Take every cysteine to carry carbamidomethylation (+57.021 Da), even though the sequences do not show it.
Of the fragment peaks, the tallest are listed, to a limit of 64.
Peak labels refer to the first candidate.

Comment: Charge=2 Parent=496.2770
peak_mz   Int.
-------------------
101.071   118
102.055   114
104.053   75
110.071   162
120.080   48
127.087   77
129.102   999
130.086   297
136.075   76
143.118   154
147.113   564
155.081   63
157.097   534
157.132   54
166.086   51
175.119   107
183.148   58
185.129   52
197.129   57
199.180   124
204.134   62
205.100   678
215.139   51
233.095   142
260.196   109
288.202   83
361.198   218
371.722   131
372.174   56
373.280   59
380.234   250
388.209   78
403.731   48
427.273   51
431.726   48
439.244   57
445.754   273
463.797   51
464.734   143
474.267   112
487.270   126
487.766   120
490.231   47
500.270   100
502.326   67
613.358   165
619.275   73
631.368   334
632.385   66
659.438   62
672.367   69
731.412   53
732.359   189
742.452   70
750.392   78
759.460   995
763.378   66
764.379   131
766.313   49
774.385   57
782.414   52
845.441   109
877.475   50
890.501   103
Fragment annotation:
147.113 y1
260.196 y2
373.280 y3
502.326 y4
631.368 y5
759.460 y6
380.234 y6 2+
890.501 y7
445.754 y7 2+
233.095 b2
490.231 b4
619.275 b5
732.359 b6
845.441 b7
129.102 y1-H2O
130.086 y1-NH3
613.358 y5-H2O
371.722 y6-NH3 2+
205.100 a2
487.270 prec-H2O 2+
487.766 prec-NH3 2+
372.174 int EEL
500.270 int KEEL
102.055 imm. E
104.053 imm. M
Ranked matches: {"TMKEELLK": 0.99}
Calculated mass: 990.5420 Da
Precursor mass error: -2.5 ppm
Explained intensity: 64%
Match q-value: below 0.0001
Measured neutral mass: 990.539 Da

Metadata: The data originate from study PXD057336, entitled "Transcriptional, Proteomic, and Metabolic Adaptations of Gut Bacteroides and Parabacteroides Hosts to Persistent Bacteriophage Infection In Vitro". Protease used: trypsin. Acquisition: HCD on Orbitrap Exploris 480.